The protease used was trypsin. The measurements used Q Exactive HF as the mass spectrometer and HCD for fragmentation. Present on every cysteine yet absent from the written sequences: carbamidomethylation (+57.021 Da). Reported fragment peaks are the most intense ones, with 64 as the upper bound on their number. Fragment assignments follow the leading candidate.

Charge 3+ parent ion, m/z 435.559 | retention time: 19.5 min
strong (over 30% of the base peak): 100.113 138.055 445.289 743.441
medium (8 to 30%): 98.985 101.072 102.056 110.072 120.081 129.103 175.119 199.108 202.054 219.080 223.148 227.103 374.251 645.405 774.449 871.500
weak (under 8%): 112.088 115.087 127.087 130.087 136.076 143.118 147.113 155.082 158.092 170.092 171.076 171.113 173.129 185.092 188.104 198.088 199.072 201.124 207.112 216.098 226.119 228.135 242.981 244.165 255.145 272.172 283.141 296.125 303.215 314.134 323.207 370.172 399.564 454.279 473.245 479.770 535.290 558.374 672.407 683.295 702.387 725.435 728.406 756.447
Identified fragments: {"y1 +R": 175.119, "y2 +K": 303.215, "y3 +A": 374.251, "y4 +A": 445.289, "y4++": 223.148, "y5 +I": 558.374, "y6 +S": 645.405, "y6++": 323.207, "y7 +E": 774.449, "y8 +P": 871.500, "y9++ +S": 479.770, "b2 +AM[Oxidation]": 219.080, "y1-NH3": 158.092, "y10-NH3++": 535.290, "b2-CH4SO": 155.082, "b3-CH4SO": 283.141, "b4-CH4SO": 370.172, "int(SPE-H2O)": 296.125, "int(SPE)": 314.134, "Imm-Q": 101.072, "Imm-E": 102.056, "Imm-R-NH3": 112.088}
Likeliest peptide: AM[Oxidation]QSPESIAAKR - 0.99
PTMs: oxidation on M2
Cleavages seen: 10 of 11
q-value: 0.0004